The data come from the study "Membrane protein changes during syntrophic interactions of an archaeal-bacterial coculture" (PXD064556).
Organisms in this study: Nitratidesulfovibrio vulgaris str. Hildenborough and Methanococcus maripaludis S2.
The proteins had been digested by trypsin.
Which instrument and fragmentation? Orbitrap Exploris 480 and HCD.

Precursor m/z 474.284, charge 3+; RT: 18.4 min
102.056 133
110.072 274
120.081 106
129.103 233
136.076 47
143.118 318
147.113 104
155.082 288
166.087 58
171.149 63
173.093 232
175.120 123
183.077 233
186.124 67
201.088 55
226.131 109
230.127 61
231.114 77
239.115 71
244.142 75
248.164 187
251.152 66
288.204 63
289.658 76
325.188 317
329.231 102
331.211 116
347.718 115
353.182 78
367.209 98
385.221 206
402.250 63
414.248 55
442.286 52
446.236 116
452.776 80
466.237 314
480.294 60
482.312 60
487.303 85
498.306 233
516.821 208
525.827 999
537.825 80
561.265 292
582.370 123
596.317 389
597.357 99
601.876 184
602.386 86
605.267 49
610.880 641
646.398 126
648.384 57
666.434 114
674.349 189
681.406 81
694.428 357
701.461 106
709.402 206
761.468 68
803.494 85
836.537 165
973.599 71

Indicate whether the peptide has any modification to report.
Modifications to report: none.

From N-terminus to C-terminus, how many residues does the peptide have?
It has 13 residues.

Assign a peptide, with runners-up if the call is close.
{"EAGISRLPVLHTK": 0.99}

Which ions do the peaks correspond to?
ion	m/z
y_1	147.113
y_2	248.164
y_3	385.221
y_4	498.306
y_6	694.428
y_6++	347.718
y_8++	482.312
y_9++	525.827
y_10++	582.370
y_11++	610.880
y_12++	646.398
b_2	201.088
y_1-H2O	129.103
y_3-H2O	367.209
y_4-H2O	480.294
y_9-H2O++	516.821
y_11-H2O++	601.876
b_2-H2O	183.077
b_4-H2O	353.182
b_6-H2O	596.317
b_7-H2O	709.402
a_1	102.056
a_2	173.093
SR-H2O internal	226.131
HT internal	239.115
SR internal	244.142
LH internal	251.152
GISR internal	414.248
imm. H	110.072
Another precursor seems to contribute: QFIDDGVR, charge 2, m/z 475.25; its peaks: y_1 175.120, y_3 331.211, y_4 446.236, y_5 561.265, y_6 674.349